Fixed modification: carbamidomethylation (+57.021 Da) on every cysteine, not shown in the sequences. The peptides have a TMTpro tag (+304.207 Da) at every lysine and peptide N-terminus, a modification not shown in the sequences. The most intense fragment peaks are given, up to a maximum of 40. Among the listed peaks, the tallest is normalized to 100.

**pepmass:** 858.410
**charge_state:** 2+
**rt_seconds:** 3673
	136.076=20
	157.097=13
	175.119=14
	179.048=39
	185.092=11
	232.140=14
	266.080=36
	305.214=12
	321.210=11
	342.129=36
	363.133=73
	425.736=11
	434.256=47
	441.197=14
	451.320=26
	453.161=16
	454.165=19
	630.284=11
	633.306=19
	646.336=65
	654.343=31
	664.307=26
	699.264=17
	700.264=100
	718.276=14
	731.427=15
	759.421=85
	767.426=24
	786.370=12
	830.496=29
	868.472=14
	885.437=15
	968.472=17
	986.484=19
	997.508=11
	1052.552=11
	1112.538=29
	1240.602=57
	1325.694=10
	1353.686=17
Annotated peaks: imm. Y (136.076) | y1 (179.048) | y2 (266.080) | cleaved tag (305.214) | y3 (363.133) | b3 (654.343) | b4 (767.426) | b5 (868.472) | b6 (997.508) | b7 (1112.538) | b8 (1240.602) | a9 (1325.694) | b9 (1353.686)
Best hit: YADLTEDQLPSC - almost certain
PTMs: only the fixed ones
Molecular formula: C67[13C]7H115N15[15N]2O27S
Calculated monoisotopic mass: 1714.8045 Da
Explained intensity: 35%
Cleavages seen: 9 of 11
Order taken from the database: Y1-D3

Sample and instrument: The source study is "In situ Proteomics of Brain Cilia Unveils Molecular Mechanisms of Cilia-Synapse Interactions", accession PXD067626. Derived from Mus musculus. Experimental condition: extract: streptavidin-enriched biotinylated proteins; fraction: fraction 1. Peptides were generated by digestion with trypsin. Fragmentation was carried out by HCD.